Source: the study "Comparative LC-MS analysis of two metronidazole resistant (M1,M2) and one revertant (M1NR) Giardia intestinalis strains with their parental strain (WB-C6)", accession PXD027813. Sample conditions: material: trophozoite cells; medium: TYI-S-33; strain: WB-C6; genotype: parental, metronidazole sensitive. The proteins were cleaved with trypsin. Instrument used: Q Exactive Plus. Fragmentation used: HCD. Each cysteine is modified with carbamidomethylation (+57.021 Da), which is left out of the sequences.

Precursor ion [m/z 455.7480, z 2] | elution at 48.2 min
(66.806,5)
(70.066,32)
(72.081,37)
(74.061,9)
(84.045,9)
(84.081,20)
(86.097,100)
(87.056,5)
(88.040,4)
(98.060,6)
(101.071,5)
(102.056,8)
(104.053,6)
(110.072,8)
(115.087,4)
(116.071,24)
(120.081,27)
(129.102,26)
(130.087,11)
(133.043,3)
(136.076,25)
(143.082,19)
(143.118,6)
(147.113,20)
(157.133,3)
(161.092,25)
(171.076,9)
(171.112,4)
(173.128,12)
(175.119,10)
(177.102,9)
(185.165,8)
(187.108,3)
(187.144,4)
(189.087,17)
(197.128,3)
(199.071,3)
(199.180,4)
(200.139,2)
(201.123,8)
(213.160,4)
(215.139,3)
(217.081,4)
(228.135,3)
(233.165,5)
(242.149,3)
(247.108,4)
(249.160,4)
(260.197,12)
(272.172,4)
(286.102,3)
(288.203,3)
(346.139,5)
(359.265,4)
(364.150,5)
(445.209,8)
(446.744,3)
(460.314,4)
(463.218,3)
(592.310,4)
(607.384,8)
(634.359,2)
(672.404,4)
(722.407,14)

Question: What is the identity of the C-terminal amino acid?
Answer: Lysine, K.

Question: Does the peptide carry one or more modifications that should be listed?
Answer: No, nothing to report.

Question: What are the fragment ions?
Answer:
147.11  y1
260.20  y2
359.27  y3
460.31  y4
607.38  y5
722.41  y6
189.09  b2
129.10  y1-H2O
130.09  y1-NH3
171.08  b2-H2O
286.10  b3-H2O
161.09  a2
446.74  prec-H2O++
173.13  internal TV-CO
185.17  internal VL-CO
199.07  internal TD-H2O
201.12  internal TV
213.16  internal VL
217.08  internal TD
346.14  internal TDF-H2O
364.15  internal TDF
463.22  internal DFTV
72.08  immonium V
74.06  immonium T
84.08  immonium K-NH3
86.10  immonium L/I
88.04  immonium D
120.08  immonium F

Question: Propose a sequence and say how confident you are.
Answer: STDFTVLK, 0.99

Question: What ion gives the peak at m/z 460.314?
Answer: The peak at m/z 460.314 is the ion y4, which here means the last 4 residues (TVLK), charge 1+.

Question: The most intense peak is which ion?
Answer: The m/z 86.097 peak is immonium L/I, meaning the immonium ion of leucine or isoleucine.

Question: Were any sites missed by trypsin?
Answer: Missed cleavages: none.

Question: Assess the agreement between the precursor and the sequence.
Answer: From the calculated m/z, 455.7477, an error of +0.8 ppm follows.